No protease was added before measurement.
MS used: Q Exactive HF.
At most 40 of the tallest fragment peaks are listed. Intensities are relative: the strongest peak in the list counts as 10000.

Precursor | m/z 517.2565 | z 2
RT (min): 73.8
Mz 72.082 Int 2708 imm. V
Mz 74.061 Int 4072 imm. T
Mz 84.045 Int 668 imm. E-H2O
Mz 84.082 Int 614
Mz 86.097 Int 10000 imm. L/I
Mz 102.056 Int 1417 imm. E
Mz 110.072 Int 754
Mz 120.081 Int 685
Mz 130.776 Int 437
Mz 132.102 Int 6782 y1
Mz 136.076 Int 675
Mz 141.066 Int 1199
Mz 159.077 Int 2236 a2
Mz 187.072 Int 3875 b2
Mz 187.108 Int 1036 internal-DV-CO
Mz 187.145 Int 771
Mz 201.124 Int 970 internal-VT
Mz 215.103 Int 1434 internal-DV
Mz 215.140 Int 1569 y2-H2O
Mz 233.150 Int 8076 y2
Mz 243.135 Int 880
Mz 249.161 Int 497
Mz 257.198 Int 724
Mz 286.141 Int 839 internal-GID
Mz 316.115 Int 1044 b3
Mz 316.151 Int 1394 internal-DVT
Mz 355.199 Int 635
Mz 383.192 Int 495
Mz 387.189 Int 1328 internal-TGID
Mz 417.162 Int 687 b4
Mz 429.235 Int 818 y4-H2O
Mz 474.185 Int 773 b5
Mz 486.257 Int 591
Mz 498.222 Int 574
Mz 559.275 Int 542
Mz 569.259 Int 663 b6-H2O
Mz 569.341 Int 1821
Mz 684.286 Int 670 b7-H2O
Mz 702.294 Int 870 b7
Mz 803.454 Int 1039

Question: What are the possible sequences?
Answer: GEETGIDVTL
Match confidence: high

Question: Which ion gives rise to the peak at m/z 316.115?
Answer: The peak at m/z 316.115 comes from b3, that is, the first 3 residues (GEE), charge 1+.

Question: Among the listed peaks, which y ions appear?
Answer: y1 and y2.